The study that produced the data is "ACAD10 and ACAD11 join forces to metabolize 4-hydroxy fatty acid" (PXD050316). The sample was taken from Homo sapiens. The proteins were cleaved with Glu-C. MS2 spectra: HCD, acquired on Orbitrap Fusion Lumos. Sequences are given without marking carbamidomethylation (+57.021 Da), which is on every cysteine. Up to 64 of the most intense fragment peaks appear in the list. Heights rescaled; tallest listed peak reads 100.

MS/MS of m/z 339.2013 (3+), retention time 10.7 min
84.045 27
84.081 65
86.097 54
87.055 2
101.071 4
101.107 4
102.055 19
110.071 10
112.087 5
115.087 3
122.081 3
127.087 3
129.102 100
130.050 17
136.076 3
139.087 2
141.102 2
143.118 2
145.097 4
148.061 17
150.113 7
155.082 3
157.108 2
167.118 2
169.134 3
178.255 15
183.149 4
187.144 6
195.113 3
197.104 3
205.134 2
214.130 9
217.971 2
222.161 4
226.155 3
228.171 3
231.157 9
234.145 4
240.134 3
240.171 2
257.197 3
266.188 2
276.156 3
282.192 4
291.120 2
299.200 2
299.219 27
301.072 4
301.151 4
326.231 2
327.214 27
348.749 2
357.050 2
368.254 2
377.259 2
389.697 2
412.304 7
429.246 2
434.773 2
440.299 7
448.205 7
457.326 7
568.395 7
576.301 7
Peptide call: RGILKKGDE, 99%
Formula: C43H78N14O14; Precursor mass error: -0.1 ppm; Share of listed intensity explained: 57%; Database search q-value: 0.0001; Protein: Elongation factor Tu, mitochondrial (TUFM, P49411); Residues: 284-292; Residues whose order the peaks leave open: R1-G2
Fragment matches: y1 = 148.061, y4 = 448.205, y5 = 576.301, b2 = 214.130, b3 = 327.214, b4 = 440.299, b5 = 568.395, b6++ = 348.749, b7++ = 377.259, b8++ = 434.773, y1-H2O = 130.050, b2-NH3 = 197.104, b7-H2O++ = 368.254, a3 = 299.219, a4 = 412.304, int(KGD) = 301.151, int(KKGD) = 429.246, Imm-E-H2O = 84.045, Imm-K-NH3 = 84.081, Imm-L/I = 86.097, Imm-K = 101.107, Imm-E = 102.055, Imm-R-NH3 = 112.087